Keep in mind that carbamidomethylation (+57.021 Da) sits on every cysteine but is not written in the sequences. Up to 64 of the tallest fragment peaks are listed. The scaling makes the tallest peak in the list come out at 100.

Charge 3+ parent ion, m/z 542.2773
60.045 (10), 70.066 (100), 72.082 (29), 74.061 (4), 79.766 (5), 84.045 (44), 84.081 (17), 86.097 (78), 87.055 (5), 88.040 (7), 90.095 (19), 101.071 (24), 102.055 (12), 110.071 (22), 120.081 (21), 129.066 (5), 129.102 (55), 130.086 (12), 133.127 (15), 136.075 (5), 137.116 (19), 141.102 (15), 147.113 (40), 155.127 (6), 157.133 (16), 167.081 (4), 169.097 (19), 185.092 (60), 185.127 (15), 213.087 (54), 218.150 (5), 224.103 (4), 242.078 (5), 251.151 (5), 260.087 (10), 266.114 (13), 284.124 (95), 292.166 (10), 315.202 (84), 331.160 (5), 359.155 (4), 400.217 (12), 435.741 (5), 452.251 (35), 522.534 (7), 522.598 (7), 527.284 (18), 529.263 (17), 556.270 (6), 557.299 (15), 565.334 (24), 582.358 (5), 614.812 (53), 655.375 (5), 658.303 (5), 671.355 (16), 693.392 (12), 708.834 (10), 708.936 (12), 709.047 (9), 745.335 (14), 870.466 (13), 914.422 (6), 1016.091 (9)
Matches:
1) DPALN[+0.9840]SGVSQKPDPAK: 99%
PTMs: deamidation on N5 | Elemental formula: C69H113N19O26 | Calculated mass: 1623.8104 Da | Share of listed intensity explained: 73% | Cleavages seen: 10 of 15 | Organism: Homo sapiens | Measured neutral mass: 1623.810 Da
Ion assignments:
60.045 10 imm(S)
70.066 100 imm(P)
72.082 29 imm(V)
74.061 4 y1++
79.766 5 ?
84.045 44 imm(Q-NH3)
84.081 17 imm(K-NH3)
86.097 78 imm(L/I)
87.055 5 ?
88.040 7 a1+
90.095 19 ?
101.071 24 imm(Q)
102.055 12 ?
110.071 22 ?
120.081 21 ?
129.066 5 ?
129.102 55 y1-H2O+
130.086 12 y1-NH3+
133.127 15 ?
136.075 5 ?
137.116 19 ?
141.102 15 int PA-CO
147.113 40 y1+
155.127 6 ?
157.133 16 int AL-CO
167.081 4 ?
169.097 19 int PA
185.092 60 a2+
185.127 15 int AL
213.087 54 b2+
218.150 5 y2+
224.103 4 ?
242.078 5 int N[+0.9840]SG-H2O
251.151 5 ?
260.087 10 int N[+0.9840]SG
266.114 13 b3-H2O+
284.124 95 b3+
292.166 10 ?
315.202 84 y3+
331.160 5 int SGVS
359.155 4 int N[+0.9840]SGV
400.217 12 ?
435.741 5 y8++
452.251 35 ?
522.534 7 ?
522.598 7 ?
527.284 18 y5+
529.263 17 ?
556.270 6 ?
557.299 15 y11++
565.334 24 ?
582.358 5 ?
614.812 53 y12++
655.375 5 y6+
658.303 5 ?
671.355 16 y13++
693.392 12 ?
708.834 10 ?
708.936 12 ?
709.047 9 ?
745.335 14 ?
870.466 13 y8+
914.422 6 ?
1016.091 9 ?

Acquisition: The sample was taken from Homo sapiens. Conditions of this sample: strain: U2OS; material: cells; method: SILAC labelling, Q Exactive. Proteolytic enzyme: trypsin. The technique used to fragment the peptides was HCD.